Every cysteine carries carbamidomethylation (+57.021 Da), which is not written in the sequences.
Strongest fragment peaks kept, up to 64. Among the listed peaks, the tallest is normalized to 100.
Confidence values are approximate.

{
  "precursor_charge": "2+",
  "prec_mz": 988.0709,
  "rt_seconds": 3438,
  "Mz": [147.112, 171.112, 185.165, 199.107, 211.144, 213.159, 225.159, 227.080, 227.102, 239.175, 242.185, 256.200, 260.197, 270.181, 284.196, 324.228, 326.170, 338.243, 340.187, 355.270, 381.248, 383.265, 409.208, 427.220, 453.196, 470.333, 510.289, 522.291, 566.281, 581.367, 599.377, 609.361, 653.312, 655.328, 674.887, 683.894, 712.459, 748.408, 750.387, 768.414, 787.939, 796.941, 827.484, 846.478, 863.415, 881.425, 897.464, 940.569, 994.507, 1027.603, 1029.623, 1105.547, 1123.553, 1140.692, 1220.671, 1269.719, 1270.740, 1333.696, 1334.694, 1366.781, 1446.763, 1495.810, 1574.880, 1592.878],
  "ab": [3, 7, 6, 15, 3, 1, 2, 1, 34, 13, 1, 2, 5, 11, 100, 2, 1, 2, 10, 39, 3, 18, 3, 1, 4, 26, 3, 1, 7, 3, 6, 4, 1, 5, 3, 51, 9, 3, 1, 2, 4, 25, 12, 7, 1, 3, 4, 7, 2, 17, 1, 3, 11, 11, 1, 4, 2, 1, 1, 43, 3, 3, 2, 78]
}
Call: LGLVPEPELSLDLEPLLK
Confidence in the match: firm
Mods: none
Elemental formula: C92H155N19O28
Explained intensity: 90%
From protein: Signal transducer and activator of transcription 2 (STAT2, P52630)
Species: Homo sapiens
Observed mass: 1974.127 Da
Peak assignments: 284.196 -> b3; 1592.878 -> y14; 683.894 -> y12²⁺; 1366.781 -> y12; 355.270 -> y3-H2O; 227.102 -> int PE; 470.333 -> y4; 796.941 -> y14²⁺; 383.265 -> b4; 1027.603 -> y9; 199.107 -> int PE-CO; 827.484 -> y7; 270.181 -> int GLV; 1140.692 -> y10; 340.187 -> int PEL; 712.459 -> y6; 846.478 -> y15²⁺; 171.112 -> b2; 566.281 -> int PEPEL; 940.569 -> y8; 599.377 -> y5; 185.165 -> int LV-CO; 655.328 -> int PELSLD; 260.197 -> y2; 453.196 -> int PEPE; 609.361 -> b6; 787.939 -> y14-H2O²⁺; 1269.719 -> y11; 674.887 -> y12-H2O²⁺; 1495.810 -> y13; 147.112 -> y1; 748.408 -> y13²⁺; 581.367 -> y5-H2O; 211.144 -> int PL; 256.200 -> a3; 324.228 -> int PLL; 213.159 -> int LV; 326.170 -> int VPE; 427.220 -> int PELS; 242.185 -> y2-H2O; 653.312 -> int PEPELS

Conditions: This sample is of Homo sapiens origin. Tandem mass spectra were obtained by HCD.